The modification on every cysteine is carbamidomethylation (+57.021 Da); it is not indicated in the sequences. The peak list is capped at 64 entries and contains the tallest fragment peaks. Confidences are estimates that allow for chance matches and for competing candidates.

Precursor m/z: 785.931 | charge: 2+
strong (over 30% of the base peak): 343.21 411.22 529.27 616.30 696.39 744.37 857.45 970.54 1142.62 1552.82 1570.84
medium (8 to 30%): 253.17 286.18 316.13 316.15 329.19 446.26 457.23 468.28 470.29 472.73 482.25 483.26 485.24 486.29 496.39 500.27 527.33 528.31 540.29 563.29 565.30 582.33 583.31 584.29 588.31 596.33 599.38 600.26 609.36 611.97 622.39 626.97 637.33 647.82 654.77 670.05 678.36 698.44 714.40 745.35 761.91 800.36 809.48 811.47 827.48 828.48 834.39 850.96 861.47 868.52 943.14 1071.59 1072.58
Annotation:
- 316.15: b3
- 343.21: y3
- 411.22: b4-H2O
- 500.27: b5
- 529.27: y5
- 563.29: y11-NH3++
- 583.31: b6-H2O
- 616.30: y6
- 696.39: b7-H2O
- 714.40: b7
- 744.37: y7
- 809.48: b8-H2O
- 827.48: b8
- 828.48: b8 isotope
- 857.45: y8
- 970.54: y9
- 1071.59: y10
- 1142.62: y11
- 1570.84: parent
Hits:
- EVSIATLLQSADPAR: 0.99
Monoisotopic mass: 1569.8362 Da
Backbone bonds with an ion: 9 of 14
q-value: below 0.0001
Protein: Cytochrome c, membrane-bound (BruAb1_0039, Q57FX5)
Protein's organism: Brucella abortus
Precursor neutral mass: 1569.847 Da

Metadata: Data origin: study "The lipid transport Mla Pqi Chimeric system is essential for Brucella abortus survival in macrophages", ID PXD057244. Material from Brucella abortus was analysed. Sample details: material: cell lysate; extract: Strep-tag affinity pull-down of MpcA (MagStrep XT beads). Protein cleavage by trypsin. Spectra from timsTOF Pro.